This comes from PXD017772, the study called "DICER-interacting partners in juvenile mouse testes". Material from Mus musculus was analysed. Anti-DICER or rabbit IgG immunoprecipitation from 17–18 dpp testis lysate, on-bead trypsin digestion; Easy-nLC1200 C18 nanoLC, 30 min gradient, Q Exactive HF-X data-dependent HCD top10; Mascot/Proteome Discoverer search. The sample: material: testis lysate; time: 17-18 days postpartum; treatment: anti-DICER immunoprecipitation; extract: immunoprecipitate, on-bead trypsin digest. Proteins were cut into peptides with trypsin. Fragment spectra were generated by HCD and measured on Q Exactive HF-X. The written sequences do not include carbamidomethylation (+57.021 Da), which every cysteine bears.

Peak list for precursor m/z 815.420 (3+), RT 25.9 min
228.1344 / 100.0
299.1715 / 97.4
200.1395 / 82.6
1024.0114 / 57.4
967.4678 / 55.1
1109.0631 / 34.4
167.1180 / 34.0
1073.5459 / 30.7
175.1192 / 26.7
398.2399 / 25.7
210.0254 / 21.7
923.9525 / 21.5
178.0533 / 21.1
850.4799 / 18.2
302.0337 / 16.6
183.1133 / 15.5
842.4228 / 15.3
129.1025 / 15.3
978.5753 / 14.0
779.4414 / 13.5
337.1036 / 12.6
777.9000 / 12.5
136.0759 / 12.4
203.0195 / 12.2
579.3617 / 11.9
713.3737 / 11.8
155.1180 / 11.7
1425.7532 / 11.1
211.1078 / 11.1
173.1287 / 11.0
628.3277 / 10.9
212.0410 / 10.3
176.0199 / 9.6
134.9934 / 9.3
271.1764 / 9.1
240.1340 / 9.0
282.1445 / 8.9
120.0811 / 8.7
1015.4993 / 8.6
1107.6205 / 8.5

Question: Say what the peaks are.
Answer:
175.12	y(1)
579.36	y(4)
779.44	y(6)
850.48	y(7)
978.58	y(8)
1107.62	y(9)
1425.75	y(12)
713.37	y(12)^2
777.90	y(13)^2
842.42	y(14)^2
923.95	y(15)^2
967.47	y(16)^2
1024.01	y(17)^2
1073.55	y(18)^2
1109.06	y(19)^2
228.13	b(2)
299.17	b(3)
398.24	b(4)
1015.50	y(17)-NH3^2
211.11	b(2)-NH3
282.14	b(3)-NH3
200.14	a(2)
271.18	a(3)
120.08	F immonium
136.08	Y immonium

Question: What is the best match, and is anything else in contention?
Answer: NLAVLSYEEGNFEKAAELYKR
Chance of being right: 99%

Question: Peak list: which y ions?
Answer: y1, y4, y6, y7, y8, y9, y12, y13, y14, y15, y16, y17, y18 and y19.

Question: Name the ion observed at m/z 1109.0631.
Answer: The ion y(19)^2 accounts for m/z 1109.0631: the last 19 residues (AVLSYEEGNFEKAAELYKR), charge 2+.